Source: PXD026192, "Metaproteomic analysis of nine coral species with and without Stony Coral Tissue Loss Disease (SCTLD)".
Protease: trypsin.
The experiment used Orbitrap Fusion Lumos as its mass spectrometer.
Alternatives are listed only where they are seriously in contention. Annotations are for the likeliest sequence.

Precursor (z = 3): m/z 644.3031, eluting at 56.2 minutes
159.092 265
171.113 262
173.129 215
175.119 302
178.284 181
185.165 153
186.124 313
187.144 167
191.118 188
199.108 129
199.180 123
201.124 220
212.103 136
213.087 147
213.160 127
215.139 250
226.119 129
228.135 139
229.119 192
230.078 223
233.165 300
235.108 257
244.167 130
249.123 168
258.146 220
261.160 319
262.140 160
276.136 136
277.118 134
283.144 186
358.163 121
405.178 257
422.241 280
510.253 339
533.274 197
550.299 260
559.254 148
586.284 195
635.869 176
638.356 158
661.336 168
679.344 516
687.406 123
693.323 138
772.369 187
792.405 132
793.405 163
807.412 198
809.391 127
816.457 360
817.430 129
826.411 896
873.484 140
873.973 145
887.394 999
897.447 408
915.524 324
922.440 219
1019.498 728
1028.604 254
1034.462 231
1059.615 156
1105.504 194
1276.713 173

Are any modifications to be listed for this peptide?
Yes. Modification entry: deamidation on N1.

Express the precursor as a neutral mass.
1929.887 Da, from (m/z − 1.00728) × 3.

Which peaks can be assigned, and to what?
* 422.24 = y3
* 550.30 = y4
* 679.34 = y5
* 826.41 = y6
* 897.45 = y7
* 230.08 = b3
* 586.28 = b6
* 772.37 = b7
* 887.39 = b8
* 1034.46 = b9
* 1105.50 = b10
* 258.15 = y2-NH3
* 533.27 = y4-NH3
* 661.34 = y5-H2O
* 809.39 = y6-NH3
* 405.18 = int FEQ
* 559.25 = int KEWD
* 159.09 = W immonium

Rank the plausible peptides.
N(deam)GGVKEWDFAFEQFQK - very high, 98%